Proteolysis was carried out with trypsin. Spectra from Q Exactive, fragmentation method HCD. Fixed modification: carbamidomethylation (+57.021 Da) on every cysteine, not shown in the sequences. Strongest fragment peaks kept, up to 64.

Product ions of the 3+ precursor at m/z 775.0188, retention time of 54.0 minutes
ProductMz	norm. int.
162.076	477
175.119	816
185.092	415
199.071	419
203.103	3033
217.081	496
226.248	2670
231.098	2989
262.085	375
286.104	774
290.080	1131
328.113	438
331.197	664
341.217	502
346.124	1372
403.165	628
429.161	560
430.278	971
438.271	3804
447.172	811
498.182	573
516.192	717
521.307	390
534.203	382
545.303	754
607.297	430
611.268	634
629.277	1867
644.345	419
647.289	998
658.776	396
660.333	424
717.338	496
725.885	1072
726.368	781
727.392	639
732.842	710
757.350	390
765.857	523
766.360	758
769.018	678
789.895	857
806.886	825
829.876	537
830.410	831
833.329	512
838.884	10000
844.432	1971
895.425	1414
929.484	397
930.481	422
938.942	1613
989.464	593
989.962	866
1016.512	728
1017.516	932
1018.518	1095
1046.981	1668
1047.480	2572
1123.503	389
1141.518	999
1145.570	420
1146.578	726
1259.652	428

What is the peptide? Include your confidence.
TEDTSLPDSSAEM(ox)VPKT(ph)PPPK
Confidence in the match: secure, 98%
Next best: none

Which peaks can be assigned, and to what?
199.07 DT-H2O internal, 203.10 a2+, 217.08 DT internal, 231.10 b2+, 328.11 b3-H2O+, 341.22 y3+, 346.12 b3+, 429.16 b4-H2O+, 438.27 y4+, 447.17 b4+, 516.19 b5-H2O+, 521.31 y5-H3PO4+, 534.20 b5+, 629.28 b6-H2O+, 647.29 b6+, 732.84 y13++, 769.02 precursor-H2O+++, 789.90 y15-H3PO4++, 806.89 y15-CH4SO++, 829.88 y15-H2O++, 838.88 y15++, 844.43 y7+, 895.43 y16++, 938.94 y17++, 989.46 y18++, 989.96 y18++ M+1, 1046.98 y19++, 1047.48 y19++ M+1

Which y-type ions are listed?
y3, y4, y7, y13, y15, y16, y17, y18 and y19.

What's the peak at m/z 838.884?
What appears at m/z 838.884 is y15++, namely the last 15 residues (PDSSAEMVPKTPPPK), charge 2+.

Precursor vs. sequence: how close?
The m/z should be 775.0186 in theory, so the error is +0.3 ppm.